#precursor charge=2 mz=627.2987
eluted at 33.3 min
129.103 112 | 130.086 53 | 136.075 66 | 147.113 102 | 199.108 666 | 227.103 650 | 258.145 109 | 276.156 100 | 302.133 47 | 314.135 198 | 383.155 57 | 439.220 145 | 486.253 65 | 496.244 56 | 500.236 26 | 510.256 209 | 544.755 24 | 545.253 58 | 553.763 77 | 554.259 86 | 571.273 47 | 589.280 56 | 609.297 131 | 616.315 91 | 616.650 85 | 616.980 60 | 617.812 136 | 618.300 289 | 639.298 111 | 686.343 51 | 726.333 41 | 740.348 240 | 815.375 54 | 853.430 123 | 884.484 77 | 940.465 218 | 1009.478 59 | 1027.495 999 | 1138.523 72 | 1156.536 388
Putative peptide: PESSLTEAYEK
Reliability: confident
Not ruled out: n/a
Calculated monoisotopic mass: 1252.5823 Da
Error: +0.4 ppm
Matched intensity: 83%
Protein match: Dihydropyrimidinase-related protein 3 (DPYSL3, Q14195)
Position in protein: 112-122
Organism: Homo sapiens
Observed mass: 1252.583 Da
Order taken from the database: none
Identified fragments: 129.103 y1-H2O; 130.086 y1-NH3; 136.075 Imm-Y; 147.113 y1; 199.108 a2; 227.103 b2; 258.145 y2-H2O; 276.156 y2; 302.133 int. TEA; 314.135 b3; 383.155 b4-H2O; 439.220 y3; 496.244 b5-H2O; 510.256 y4; 618.300 parent-H2O++; 639.298 y5; 726.333 b7-H2O; 740.348 y6; 815.375 b8; 853.430 y7; 940.465 y8; 1009.478 y9-H2O; 1027.495 y9; 1138.523 y10-H2O; 1156.536 y10

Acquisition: Source species: Homo sapiens. The fragmentation method was HCD.